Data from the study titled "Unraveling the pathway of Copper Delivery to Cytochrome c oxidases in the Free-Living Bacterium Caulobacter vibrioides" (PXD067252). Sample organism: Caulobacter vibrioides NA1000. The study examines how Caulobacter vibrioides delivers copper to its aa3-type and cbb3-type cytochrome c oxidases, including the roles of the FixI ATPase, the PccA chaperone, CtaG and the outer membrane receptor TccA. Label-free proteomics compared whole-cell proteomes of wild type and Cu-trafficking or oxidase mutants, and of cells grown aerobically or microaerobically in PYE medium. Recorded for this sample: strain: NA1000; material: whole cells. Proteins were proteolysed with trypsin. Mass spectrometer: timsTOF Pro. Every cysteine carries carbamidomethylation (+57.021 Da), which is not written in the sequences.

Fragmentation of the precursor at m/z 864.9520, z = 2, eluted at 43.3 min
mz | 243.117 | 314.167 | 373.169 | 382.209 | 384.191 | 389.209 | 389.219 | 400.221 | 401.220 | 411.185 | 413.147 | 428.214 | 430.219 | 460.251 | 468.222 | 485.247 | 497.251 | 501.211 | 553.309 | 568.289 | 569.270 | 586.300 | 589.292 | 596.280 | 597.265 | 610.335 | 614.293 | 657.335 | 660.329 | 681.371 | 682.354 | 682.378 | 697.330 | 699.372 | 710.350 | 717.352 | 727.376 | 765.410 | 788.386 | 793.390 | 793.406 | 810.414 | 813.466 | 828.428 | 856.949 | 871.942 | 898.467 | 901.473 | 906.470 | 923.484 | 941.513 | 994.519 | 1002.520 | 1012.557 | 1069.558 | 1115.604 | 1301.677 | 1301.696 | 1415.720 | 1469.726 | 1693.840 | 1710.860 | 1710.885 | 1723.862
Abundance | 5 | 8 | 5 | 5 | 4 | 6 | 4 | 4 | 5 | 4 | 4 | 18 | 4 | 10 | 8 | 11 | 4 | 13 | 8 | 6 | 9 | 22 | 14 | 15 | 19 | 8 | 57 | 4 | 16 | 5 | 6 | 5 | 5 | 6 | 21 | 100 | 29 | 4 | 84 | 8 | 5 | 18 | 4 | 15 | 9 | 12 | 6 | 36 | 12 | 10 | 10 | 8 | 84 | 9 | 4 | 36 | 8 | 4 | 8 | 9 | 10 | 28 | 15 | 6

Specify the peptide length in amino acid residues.
The peptide is 16 residues long.

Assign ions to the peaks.
389.22 [y3], 460.25 [y4], 589.29 [y5], 660.33 [y6], 717.35 [y7], 788.39 [y8], 901.47 [y9], 1002.52 [y10], 1115.60 [y11], 1301.68 [y12], 1415.72 [y13], 314.17 [b3], 428.21 [b4], 614.29 [b5], 727.38 [b6], 828.43 [b7], 941.51 [b8], 1012.56 [b9], 1069.56 [b10], 699.37 [y13-18^2+], 1469.73 [y14-17], 411.19 [b4-17], 596.28 [b5-18], 597.27 [b5-17], 710.35 [b6-17], 810.41 [b7-18], 923.48 [b8-18], 994.52 [b9-18], 400.22 [a4], 586.30 [a5], 401.22 [internal WIT], 485.25 [internal IANW]

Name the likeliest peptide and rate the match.
EIANWITLAGAEADVR
Chance of being right: 0.99